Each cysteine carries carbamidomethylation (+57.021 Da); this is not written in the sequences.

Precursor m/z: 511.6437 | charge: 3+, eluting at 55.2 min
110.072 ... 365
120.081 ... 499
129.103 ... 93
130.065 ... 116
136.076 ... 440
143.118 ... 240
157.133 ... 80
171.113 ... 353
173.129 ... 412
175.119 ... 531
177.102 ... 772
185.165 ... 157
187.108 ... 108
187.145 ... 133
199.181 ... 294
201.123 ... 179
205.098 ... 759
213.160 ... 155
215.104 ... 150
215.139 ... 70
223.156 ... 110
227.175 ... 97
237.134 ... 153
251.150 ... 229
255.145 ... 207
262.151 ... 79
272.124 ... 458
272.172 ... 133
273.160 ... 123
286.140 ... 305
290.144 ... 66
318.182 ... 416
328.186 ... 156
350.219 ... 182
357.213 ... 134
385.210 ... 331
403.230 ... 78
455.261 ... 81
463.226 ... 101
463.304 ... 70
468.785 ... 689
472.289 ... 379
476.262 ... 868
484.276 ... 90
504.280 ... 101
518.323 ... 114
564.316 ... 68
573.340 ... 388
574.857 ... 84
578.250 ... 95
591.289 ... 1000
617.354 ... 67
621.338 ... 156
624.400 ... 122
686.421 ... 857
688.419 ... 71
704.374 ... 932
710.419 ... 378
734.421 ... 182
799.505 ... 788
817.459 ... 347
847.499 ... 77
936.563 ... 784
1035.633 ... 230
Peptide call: LGDVLVHLLTPTVR
Probability: 99%
Molecular formula: C70H121N19O19; Bonds covered: 11 of 13; From protein: CRISPR-associated protein (FRAAL0453, Q0RTH0); Location: 389-402; Species: Frankia alni; Precursor neutral mass: 1531.909 Da; Order taken from the database: P11-V13
Explained peaks: 110.072 is immonium H, 143.118 is a2, 171.113 is b2, 175.119 is y1, 272.124 is internal GDV, 286.140 is b3, 328.186 is internal DVL, 350.219 is internal LVH, 357.213 is a4, 385.210 is b4, 455.261 is y4-NH3, 463.304 is internal LVHL, 468.785 is y8 2+, 472.289 is y4, 518.323 is y9 2+, 573.340 is y5, 574.857 is y10 2+, 624.400 is y11 2+, 686.421 is y6, 710.419 is y13 2+, 734.421 is b7, 799.505 is y7, 847.499 is b8, 936.563 is y8, 1035.633 is y9

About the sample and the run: Organism(s): Frankia alni ACN14a. Sample conditions: strain: ACN14a. Digested with trypsin. Instrument for these spectra: Q Exactive.